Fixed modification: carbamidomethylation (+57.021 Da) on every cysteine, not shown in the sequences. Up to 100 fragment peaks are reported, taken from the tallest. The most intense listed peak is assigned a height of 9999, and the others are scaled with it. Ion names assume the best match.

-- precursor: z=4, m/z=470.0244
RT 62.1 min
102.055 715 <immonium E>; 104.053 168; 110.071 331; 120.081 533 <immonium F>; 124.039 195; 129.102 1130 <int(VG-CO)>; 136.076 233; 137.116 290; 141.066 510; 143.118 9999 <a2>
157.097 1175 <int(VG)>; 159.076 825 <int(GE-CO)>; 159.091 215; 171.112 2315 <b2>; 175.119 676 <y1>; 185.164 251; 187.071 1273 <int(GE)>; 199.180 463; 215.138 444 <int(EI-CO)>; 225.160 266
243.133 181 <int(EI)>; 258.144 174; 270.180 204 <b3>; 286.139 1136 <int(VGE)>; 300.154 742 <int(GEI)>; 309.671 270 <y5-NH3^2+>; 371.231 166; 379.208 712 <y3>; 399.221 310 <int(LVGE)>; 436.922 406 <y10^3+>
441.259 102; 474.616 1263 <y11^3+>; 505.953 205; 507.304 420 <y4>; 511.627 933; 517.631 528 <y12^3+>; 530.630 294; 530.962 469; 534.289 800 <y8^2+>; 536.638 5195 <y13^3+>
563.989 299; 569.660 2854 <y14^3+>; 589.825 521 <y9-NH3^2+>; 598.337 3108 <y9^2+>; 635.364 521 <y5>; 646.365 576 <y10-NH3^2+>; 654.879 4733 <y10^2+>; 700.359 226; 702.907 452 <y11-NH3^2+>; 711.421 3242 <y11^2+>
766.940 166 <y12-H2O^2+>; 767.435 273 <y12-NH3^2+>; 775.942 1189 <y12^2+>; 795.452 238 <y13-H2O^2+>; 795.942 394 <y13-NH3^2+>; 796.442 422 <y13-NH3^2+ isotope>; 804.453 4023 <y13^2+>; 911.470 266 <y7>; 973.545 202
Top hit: GLVGEIIKRFEQKGFR
Estimated probability: 99%
Mass error: +0.1 ppm

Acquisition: Biological source: Homo sapiens. The sample: strain: MCF-7; material: cell lysate; method: SILAC, Q Exactive; silac pair: MCF-7 vs MCF-7 control. Cleavage enzyme: trypsin. Ion dissociation was performed by HCD.